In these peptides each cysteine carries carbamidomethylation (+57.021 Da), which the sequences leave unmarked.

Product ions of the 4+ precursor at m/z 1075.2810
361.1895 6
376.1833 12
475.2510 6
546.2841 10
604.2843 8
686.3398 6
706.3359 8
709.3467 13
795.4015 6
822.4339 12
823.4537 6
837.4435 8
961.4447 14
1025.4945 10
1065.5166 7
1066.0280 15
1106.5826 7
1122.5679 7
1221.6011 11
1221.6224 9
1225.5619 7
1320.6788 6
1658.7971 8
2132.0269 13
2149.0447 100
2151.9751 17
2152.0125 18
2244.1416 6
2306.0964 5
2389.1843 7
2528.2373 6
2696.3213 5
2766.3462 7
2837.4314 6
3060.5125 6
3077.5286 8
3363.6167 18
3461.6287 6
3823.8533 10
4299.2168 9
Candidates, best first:
1. VFNVSDNANPSLISEAIFNKVEFNDVNVDNGILYAVGGDK (90%)
Modified residues: none
Precursor error: -5.3 ppm
Precursor neutral mass: 4297.095 Da
What each peak is:
ion	m/z
b3+	361.1895
y4+	376.1833
y5+	475.2510
y6+	546.2841
y7+	709.3467
y8+	822.4339
b9+	961.4447
y11+	1106.5826
y12+	1221.6011
y13+	1320.6788
b16+	1658.7971
b22+	2389.1843
b28-NH3+	3060.5125
b28+	3077.5286
b31+	3363.6167
b35+	3823.8533

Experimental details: The origin of the sample is Chryseobacterium nematophagum. The sample: material: culture supernatant (secreted proteins); genotype: wild type; time: overnight culture; extract: TCA precipitation. Proteins were digested with trypsin. Mass spectrometer used: timsTOF HT.